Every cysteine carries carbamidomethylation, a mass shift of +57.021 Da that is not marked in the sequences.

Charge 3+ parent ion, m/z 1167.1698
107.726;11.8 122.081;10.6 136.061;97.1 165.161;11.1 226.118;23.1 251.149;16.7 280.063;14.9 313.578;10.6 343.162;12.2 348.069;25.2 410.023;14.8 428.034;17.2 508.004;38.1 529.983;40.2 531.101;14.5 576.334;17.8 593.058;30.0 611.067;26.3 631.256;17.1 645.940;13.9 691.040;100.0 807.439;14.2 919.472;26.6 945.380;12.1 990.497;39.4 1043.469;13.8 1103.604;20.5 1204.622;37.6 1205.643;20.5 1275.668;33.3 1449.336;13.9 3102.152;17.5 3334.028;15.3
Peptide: HLS(ph)NVSST(ph)GSIDM(ox)VDS(ph)PQLATLADEVSASLAK (0.20) or HLS(ph)NVSS(ph)TGSIDM(ox)VDS(ph)PQLATLADEVSASLAK (0.20) or HLS(ph)NVS(ph)STGSIDM(ox)VDS(ph)PQLATLADEVSASLAK (0.15) or HLS(ph)NVSST(ph)GS(ph)IDM(ox)VDSPQLATLADEVSASLAK (0.05) or something unlisted (0.40)
Positional isomers that this scan does not fully resolve.
Annotated peaks for the first candidate: 576.334 (y6) | 919.472 (y9) | 990.497 (y10) | 1103.604 (y11) | 1204.622 (y12) | 1275.668 (y13) | 807.439 (y16++) | 251.149 (b2) | 631.256 (b5) | 945.380 (b9-H3PO4)

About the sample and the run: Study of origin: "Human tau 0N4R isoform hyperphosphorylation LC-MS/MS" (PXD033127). The sample was obtained from Homo sapiens. Sample details: material: recombinant tau 0N4R protein; genotype: wild type tau; treatment: PKA then GSK-3beta phosphorylation. The digesting enzyme was trypsin. Spectra from Q Exactive.